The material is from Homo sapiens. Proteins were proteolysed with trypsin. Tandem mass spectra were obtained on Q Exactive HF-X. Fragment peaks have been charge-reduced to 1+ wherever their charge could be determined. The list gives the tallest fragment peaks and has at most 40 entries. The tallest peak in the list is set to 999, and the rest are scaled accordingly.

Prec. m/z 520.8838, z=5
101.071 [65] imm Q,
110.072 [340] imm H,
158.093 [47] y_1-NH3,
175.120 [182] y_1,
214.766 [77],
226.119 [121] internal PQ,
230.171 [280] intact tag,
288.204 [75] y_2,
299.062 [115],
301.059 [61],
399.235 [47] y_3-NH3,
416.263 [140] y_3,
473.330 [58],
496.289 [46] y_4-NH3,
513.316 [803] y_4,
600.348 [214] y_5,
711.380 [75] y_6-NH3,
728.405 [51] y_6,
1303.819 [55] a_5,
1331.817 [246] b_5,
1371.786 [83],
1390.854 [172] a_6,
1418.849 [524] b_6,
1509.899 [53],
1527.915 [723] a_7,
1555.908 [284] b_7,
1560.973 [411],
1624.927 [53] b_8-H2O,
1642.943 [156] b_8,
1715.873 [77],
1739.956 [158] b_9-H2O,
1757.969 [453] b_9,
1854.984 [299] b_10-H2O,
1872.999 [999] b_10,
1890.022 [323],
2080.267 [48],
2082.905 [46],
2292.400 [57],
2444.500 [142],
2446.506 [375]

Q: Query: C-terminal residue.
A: R, arginine.

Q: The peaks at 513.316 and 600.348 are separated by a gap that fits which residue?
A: The separation is 87.032, consistent with serine (S) at residue mass 87.032.

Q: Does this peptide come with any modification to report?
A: The answer is yes: a TMT 6/10/11-plex tag on the N-terminus, a TMT 6/10/11-plex tag on K2, a TMT 6/10/11-plex tag on K3 and deamidation on N9.

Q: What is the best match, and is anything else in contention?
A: (+229.16)-EK(+229.16)K(+229.16)EESHSN(+0.98)DQSPQIR (confidence 0.95)

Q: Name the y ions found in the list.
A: y1, y2, y3, y4, y5 and y6.

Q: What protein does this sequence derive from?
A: Echinoderm microtubule-associated protein-like 4 (EML4, Q9HC35), residues 127 to 142.

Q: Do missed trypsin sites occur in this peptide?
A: Yes, 2; the enzyme did not cut after K2 and K3.